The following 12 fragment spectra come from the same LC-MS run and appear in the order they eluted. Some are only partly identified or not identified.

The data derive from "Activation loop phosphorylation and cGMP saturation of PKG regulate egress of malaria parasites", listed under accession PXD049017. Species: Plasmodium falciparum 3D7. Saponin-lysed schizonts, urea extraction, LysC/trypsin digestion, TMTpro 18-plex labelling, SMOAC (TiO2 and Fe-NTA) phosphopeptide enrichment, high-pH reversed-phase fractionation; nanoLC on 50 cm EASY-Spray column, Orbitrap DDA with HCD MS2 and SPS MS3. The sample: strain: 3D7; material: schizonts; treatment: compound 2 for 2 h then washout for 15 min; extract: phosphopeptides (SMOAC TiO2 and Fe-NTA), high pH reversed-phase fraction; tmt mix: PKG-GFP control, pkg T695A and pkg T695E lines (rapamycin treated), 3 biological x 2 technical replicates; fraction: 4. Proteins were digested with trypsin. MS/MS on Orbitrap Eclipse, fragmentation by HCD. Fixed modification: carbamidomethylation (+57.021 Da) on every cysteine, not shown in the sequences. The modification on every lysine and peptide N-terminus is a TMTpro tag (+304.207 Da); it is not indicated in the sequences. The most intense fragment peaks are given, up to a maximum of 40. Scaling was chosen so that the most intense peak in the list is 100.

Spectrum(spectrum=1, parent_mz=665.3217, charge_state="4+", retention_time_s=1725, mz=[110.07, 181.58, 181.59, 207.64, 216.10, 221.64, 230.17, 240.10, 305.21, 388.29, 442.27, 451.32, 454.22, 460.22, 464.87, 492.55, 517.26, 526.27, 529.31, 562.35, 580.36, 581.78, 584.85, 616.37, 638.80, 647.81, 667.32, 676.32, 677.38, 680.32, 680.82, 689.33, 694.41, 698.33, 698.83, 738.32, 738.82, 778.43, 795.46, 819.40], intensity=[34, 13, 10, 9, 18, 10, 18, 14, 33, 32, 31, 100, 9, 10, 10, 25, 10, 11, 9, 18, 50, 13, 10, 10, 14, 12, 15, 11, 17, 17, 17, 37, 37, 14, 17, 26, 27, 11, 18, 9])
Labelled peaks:
110.07  imm(H)
216.10  internal TN
221.64  b1 2+
305.21  intact tag
442.27  b1
451.32  y1
464.87  b9 3+
529.31  b2
562.35  y2-H2O
580.36  y2
647.81  b9-H3PO4 2+
677.38  y3-NH3
694.41  y3
698.33  b10-H3PO4 2+
698.83  b10-H3PO4 2+ M+1
738.32  b10-H2O 2+
738.82  b10-H2O 2+ M+1
778.43  y4-NH3
795.46  y4
819.40  b12-H3PO4 2+
Leading candidate: HSTS(ph)ENHTNTIEQTNEK
Reliability: 40%
Not ruled out: HSTSENHT(ph)NTIEQTNEK, probability 25%; HST(ph)SENHTNTIEQTNEK, probability 25%
Localization is not certain.
From protein: Uncharacterized protein (PF3D7_1365800, A0A5K1K961)

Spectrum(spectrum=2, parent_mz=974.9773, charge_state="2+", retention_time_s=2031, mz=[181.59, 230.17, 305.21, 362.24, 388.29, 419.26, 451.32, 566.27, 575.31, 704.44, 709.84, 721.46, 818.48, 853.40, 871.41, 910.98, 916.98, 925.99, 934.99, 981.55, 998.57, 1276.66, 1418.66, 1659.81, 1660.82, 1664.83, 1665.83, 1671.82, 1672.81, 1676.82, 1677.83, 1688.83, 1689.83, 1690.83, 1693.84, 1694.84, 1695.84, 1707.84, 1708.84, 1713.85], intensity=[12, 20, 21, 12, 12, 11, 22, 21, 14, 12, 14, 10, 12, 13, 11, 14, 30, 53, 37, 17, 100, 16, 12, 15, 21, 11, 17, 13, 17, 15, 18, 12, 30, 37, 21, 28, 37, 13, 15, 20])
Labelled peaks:
305.21  intact tag
362.24  b1
419.26  b2
451.32  y1
575.31  b4-H3PO4
704.44  y3-NH3
721.46  y3
818.48  y4-NH3
853.40  b6-H3PO4
925.99  parent-H3PO4 2+
981.55  y5-NH3
998.57  y5
1276.66  y7
Leading candidate: GGSS(ph)YDYNNRK
Reliability: 80%
Not ruled out: GGS(ph)SYDYNNRK, probability 20%
Localization is not certain.
From protein: RNA-binding protein, putative (PF3D7_1110400, Q8IIQ7)

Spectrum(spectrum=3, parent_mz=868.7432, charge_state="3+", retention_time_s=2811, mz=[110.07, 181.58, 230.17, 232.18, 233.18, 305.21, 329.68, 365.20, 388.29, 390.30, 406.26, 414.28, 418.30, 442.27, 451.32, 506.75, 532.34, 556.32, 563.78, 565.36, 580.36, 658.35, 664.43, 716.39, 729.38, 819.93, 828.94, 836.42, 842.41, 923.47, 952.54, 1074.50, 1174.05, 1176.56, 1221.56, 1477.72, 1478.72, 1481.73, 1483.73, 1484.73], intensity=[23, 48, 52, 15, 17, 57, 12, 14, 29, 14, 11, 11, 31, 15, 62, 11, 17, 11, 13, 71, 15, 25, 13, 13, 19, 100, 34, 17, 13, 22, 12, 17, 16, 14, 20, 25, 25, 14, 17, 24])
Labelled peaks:
110.07  imm(H)
305.21  intact tag
414.28  a1
442.27  b1
451.32  y1
556.32  b2
580.36  y2
729.38  y9-H2O 2+
Leading candidate: HNYS(ph)ENRNSYNNFEK
Reliability: 35%
Not ruled out: HNYSENRNSY(ph)NNFEK, probability 20%; HNY(ph)SENRNSYNNFEK, probability 20%; HNYSENRNS(ph)YNNFEK, probability 15%
Localization is not certain.
From protein: DNA helicase, putative (PF3D7_1357500, Q8IDD0)

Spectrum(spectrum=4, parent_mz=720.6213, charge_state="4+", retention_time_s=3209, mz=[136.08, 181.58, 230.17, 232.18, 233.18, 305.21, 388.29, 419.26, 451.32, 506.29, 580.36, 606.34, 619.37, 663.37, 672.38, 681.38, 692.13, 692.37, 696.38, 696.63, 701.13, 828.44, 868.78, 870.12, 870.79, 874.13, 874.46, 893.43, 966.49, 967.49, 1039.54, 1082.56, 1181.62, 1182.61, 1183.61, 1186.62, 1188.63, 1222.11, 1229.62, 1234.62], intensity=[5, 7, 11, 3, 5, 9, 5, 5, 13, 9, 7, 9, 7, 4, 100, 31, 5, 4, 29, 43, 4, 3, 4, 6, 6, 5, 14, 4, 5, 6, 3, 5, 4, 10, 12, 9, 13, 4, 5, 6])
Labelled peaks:
136.08  imm(Y)
305.21  intact tag
419.26  b1
451.32  y1
506.29  b2
580.36  y2
619.37  b3
966.49  b6-H3PO4
967.49  b6-H3PO4 M+1
1222.11  y15-H2O 2+
Leading candidate: NSIYS(ph)DTQSSKREDEK
Reliability: 45%
Not ruled out: NSIYSDTQSS(ph)KREDEK, probability 20%; NSIYSDTQS(ph)SKREDEK, probability 20%; NSIYSDT(ph)QSSKREDEK, probability 10%
Localization is not certain.
From protein: Rhomboid-like protease (PF3D7_0506900, Q8I433)

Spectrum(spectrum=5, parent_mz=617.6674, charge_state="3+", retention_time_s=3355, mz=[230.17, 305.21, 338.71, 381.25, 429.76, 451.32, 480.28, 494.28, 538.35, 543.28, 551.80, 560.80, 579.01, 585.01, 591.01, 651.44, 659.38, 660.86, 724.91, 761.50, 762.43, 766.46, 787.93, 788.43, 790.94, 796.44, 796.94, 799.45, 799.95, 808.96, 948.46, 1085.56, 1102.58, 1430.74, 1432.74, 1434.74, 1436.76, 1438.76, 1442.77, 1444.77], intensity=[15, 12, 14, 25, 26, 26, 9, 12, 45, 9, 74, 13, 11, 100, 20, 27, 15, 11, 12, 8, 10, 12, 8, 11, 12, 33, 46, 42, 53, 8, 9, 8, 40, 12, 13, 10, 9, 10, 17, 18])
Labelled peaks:
305.21  intact tag
338.71  b3 2+
429.76  b5-H3PO4 2+
451.32  y1
494.28  b6-H3PO4 2+
538.35  y2
551.80  b7-H3PO4 2+
585.01  parent-H3PO4 3+
651.44  y3
659.38  b3-NH3
766.46  y4
1102.58  b7-H3PO4
Leading candidate: RTNIS(ph)EDLSK
Reliability: 99%
Not ruled out: none
Theoretical neutral mass: 1849.9796 Da | From protein: Guanylate cyclase alpha (GCalpha, Q8IHY1) | Residues the ladder does not order: R1-N3, I4-E6

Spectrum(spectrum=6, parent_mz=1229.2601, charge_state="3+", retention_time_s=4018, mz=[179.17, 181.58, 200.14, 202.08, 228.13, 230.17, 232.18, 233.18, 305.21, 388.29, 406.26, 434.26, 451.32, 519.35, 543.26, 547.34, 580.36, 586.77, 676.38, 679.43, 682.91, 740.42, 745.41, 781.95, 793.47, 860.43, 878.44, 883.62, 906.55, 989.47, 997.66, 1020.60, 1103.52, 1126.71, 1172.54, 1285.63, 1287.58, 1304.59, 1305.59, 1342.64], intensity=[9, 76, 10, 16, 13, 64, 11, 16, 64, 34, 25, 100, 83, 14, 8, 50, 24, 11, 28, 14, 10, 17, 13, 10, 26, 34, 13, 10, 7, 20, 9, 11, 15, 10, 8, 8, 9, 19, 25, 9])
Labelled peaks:
200.14  internal NI-CO
202.08  internal NS
228.13  internal NI
305.21  intact tag
406.26  a1
434.26  b1
451.32  y1
519.35  a2
547.34  b2
676.38  b3
745.41  b4-H3PO4
860.43  b5-H3PO4
883.62  y2
989.47  b6-H3PO4
997.66  y3
1103.52  b7-H3PO4
1126.71  y4
1304.59  b9-H3PO4
1305.59  b9-H3PO4 M+1
Leading candidate: EIES(ph)DENSNIGNINSDNSNEENKK
Reliability: 55%
Not ruled out: EIESDENS(ph)NIGNINSDNSNEENKK, probability 40%
Localization is not certain.
From protein: Ribosome quality control complex subunit 2 (PF3D7_1202600, A0A144A0J9)

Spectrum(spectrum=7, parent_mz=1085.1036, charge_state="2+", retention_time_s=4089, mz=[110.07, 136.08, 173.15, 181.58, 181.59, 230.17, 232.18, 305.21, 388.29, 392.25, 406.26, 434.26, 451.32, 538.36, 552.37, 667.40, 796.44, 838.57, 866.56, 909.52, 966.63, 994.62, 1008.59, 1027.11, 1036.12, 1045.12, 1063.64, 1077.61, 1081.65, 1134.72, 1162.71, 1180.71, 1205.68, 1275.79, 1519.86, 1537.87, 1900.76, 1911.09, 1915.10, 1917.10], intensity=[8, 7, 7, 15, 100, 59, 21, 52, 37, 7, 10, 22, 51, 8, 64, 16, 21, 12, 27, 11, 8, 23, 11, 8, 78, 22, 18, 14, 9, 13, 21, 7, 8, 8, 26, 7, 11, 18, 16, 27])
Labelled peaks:
305.21  intact tag
406.26  a1
434.26  b1
451.32  y1
552.37  y2
667.40  y3
796.44  y4
838.57  a2
866.56  b2
909.52  y5
966.63  a3
994.62  b3
1008.59  y6
1036.12  parent-H3PO4 2+
1063.64  b4-H3PO4
1077.61  y7-H3PO4
1162.71  b5-H3PO4
1205.68  y8-H3PO4
1275.79  b6-H3PO4
1519.86  b8-H3PO4
Leading candidate: EKQS(ph)VIEDTK
Reliability: 99%
Not ruled out: none
Theoretical neutral mass: 2168.1912 Da | From protein: Zinc finger protein, putative (PF3D7_1440400, Q8IL66) | Residues the ladder does not order: none

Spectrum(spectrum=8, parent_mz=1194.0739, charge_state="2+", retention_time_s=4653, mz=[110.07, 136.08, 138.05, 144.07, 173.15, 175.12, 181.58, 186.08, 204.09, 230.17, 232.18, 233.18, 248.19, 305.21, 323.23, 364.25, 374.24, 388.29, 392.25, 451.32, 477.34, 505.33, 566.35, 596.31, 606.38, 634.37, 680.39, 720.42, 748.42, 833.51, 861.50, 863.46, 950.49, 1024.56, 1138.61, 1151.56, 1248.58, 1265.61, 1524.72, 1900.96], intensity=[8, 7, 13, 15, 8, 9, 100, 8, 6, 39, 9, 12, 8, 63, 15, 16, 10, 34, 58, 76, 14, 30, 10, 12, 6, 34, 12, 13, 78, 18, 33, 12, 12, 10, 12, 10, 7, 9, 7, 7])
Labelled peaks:
136.08  imm(Y)
305.21  intact tag
364.25  a1
392.25  b1
451.32  y1
477.34  a2
505.33  b2
566.35  y2
606.38  a3
634.37  b3
680.39  y3
720.42  a4
748.42  b4
833.51  a5
861.50  b5
863.46  y5-H3PO4
950.49  y6-H3PO4
1024.56  b6
1138.61  b7
1151.56  y8-H3PO4
1265.61  y9-H3PO4
Leading candidate: SIENIYNSNSNS(ph)NDK
Reliability: 90%
Not ruled out: SIENIYNSNS(ph)NSNDK, probability 10%
Localization is not certain.
Theoretical neutral mass: 2386.1299 Da | From protein: Uncharacterized protein (PF3D7_1451200, Q8IKW4) | Residues the ladder does not order: S8-S12

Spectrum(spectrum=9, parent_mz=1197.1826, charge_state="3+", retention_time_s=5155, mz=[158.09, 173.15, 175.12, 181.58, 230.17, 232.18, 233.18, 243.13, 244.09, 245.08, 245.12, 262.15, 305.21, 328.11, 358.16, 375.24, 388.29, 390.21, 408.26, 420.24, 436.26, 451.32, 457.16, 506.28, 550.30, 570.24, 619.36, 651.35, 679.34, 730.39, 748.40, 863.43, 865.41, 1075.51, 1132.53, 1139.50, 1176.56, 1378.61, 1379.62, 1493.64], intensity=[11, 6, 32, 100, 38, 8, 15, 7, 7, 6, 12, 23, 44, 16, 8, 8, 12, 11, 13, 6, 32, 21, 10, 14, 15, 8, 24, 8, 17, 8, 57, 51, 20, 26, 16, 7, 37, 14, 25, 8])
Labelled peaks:
158.09  y1-NH3
175.12  y1
243.13  internal EL
244.09  internal NE
245.08  internal DE
245.12  y2-NH3
262.15  y2
305.21  intact tag
328.11  internal PDD
358.16  internal DEL
375.24  y3
408.26  a1
436.26  b1
457.16  internal PDDE
506.28  y4
550.30  b2
570.24  internal PDDEL
619.36  y5
651.35  a3
679.34  b3
730.39  y6-H2O
748.40  y6
863.43  y7
865.41  b5
1075.51  y9
1176.56  y10
1378.61  y12
1493.64  y13
Leading candidate: MNEADS(ph)ADSDDEKDSDTPDDELMISR
Reliability: 80%
Not ruled out: MNEADSADS(ph)DDEKDSDTPDDELMISR, probability 20%
Localization is not certain.
From protein: Cytoadherence-linked asexual protein 3.1 (CLAG3.1, O77310)

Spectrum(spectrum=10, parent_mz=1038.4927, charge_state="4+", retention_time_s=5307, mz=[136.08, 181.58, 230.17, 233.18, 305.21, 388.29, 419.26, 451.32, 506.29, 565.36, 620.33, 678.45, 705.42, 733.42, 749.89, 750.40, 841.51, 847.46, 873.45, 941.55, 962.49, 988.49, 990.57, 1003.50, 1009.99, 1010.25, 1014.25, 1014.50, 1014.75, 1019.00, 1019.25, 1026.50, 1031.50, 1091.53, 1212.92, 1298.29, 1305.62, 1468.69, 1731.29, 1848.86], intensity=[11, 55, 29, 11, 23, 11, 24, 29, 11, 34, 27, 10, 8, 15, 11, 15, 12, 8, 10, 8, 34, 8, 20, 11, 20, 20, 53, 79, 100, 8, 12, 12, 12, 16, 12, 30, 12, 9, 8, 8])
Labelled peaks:
136.08  imm(Y)
305.21  intact tag
419.26  b1
451.32  y1
506.29  b2
565.36  y2
620.33  b3
678.45  y3
705.42  a4
733.42  b4
749.89  y9 2+
750.40  y9 2+ M+1
841.51  y4
847.46  b5
962.49  b6
1091.53  b7
Leading candidate: NSNINDEFS(ph)ETQLRDNVYEERENEYINK
Reliability: 60%
Not ruled out: NSNINDEFSET(ph)QLRDNVYEERENEYINK, probability 25%; NSNINDEFSETQLRDNVY(ph)EERENEYINK, probability 5%
Localization is not certain.
From protein: Transporter, putative (PF3D7_0305300, O97238)

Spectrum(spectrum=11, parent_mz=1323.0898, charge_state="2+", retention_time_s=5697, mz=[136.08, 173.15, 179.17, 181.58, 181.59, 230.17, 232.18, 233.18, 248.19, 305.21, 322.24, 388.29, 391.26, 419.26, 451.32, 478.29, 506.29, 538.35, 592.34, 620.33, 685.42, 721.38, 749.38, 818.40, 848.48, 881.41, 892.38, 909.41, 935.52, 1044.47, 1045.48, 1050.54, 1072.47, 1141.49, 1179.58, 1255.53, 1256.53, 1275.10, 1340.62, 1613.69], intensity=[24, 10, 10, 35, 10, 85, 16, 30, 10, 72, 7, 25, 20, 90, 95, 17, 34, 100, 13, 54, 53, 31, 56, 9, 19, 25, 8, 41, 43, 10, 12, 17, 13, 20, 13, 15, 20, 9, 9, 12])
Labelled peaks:
136.08  imm(Y)
305.21  intact tag
391.26  a1
419.26  b1
451.32  y1
478.29  a2
506.29  b2
538.35  y2
592.34  a3
620.33  b3
685.42  y3
721.38  a4
749.38  b4
848.48  y4
881.41  a5
892.38  b5-NH3
909.41  b5
935.52  y5
1044.47  a6
1045.48  a6 M+1
1050.54  y6
1072.47  b6
1141.49  b7-H3PO4
1179.58  y7
1255.53  b9-H3PO4
1256.53  b9-H3PO4 M+1
Leading candidate: NSNECYS(ph)GGIEDSYFSK
Reliability: 99%
Not ruled out: none
Theoretical neutral mass: 2644.1650 Da | From protein: Ubiquitin-like protein, putative (PF3D7_0922100, Q8I2T2) | Residues the ladder does not order: S7-I10

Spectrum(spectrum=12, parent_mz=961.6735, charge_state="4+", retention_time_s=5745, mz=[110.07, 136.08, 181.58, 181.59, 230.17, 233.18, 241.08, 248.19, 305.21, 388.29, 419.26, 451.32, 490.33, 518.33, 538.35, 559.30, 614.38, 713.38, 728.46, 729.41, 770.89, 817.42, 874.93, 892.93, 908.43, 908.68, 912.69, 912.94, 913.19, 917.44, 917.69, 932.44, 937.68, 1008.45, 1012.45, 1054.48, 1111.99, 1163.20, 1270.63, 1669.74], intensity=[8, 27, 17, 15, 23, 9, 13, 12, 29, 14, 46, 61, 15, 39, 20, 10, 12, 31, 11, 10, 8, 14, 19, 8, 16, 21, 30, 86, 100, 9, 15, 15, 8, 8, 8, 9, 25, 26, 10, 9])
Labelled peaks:
136.08  imm(Y)
305.21  intact tag
419.26  b1
451.32  y1
490.33  a2
518.33  b2
559.30  y6 2+
614.38  y2
728.46  b4
729.41  y3
817.42  b11 2+
874.93  b12 2+
932.44  b13 2+
1054.48  b15 2+
1111.99  b16 2+
Leading candidate: NVPLYNERNNDDDEDDGIS(ph)S(ph)TMRDYK
Reliability: 80%
Not ruled out: none